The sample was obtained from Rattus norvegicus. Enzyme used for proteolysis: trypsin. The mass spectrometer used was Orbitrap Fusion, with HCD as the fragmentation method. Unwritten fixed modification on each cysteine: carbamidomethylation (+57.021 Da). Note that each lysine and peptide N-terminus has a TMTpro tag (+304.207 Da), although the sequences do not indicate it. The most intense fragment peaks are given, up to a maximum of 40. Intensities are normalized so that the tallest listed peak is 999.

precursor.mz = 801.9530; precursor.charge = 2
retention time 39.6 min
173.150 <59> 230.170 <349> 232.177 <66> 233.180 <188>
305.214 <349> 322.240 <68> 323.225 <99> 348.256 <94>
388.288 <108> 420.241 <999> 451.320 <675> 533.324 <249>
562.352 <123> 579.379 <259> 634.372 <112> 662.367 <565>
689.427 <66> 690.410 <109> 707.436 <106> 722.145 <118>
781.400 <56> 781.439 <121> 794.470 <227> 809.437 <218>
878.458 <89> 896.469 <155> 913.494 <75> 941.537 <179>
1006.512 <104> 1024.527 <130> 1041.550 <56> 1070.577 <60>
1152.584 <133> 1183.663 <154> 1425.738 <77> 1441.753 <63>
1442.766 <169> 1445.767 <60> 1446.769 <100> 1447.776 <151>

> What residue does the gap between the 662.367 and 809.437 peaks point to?
Gap 147.070: phenylalanine (F), residue mass 147.068.

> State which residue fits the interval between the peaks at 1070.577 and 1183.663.
Gap: 113.086 | Match: leucine or isoleucine (L/I) | Residue mass: 113.084

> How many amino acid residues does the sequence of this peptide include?
Residues: 8.

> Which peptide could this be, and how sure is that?
DLEFSQQK [very high]

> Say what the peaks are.
305.21: cleaved tag
420.24: b1
451.32: y1
533.32: b2
562.35: y2-NH3
579.38: y2
634.37: a3
662.37: b3
689.43: y3-H2O
690.41: y3-NH3
707.44: y3
781.44: a4
794.47: y4
809.44: b4
878.46: b5-H2O
896.47: b5
941.54: y5
1006.51: b6-H2O
1024.53: b6
1070.58: y6
1152.58: b7
1183.66: y7

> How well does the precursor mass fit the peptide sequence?
Theoretical m/z = 801.9528, thus error = +0.3 ppm.